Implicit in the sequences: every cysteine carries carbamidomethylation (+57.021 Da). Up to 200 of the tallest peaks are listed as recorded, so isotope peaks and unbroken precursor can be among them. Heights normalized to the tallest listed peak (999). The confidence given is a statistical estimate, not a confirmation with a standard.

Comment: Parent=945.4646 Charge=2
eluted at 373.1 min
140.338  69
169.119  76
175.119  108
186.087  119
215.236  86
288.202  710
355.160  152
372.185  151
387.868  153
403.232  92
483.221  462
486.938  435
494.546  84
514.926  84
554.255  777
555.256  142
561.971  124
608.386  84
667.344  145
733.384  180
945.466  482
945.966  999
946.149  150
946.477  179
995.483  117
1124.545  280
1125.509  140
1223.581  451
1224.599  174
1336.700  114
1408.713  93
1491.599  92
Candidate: [-17.0265]-QSVGQAIVEFDSKDDLR
Certainty: 99%
Molecular formula: C81H128N22O30
Calculated mass: 1888.9167 Da
Precursor error: -1.1 ppm
Explained intensity: 73%
Backbone bonds with an ion: 10 of 16
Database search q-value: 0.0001
Order not shown by the fragments: Q1-G4, F10-D11, S12-D14
Marked peaks:
* 945.97 = precursor++ 13C
* 554.26 = b6
* 288.20 = y2
* 945.47 = precursor++
* 483.22 = b5
* 1223.58 = y10
* 1124.55 = y9
* 733.38 = y6
* 355.16 = b4
* 372.19 = int SVGQ
* 667.34 = b7
* 555.26 = b6 13C
* 186.09 = int GQ
* 995.48 = y8
* 1336.70 = y11
* 175.12 = y1
* 403.23 = y3

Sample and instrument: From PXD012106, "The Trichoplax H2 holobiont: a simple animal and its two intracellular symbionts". Taxon: Trichoplax sp. H2. Recorded for this sample: material: whole animals. Proteolysis: trypsin. The peptide ions were fragmented by HCD; the mass spectrometer was Q Exactive.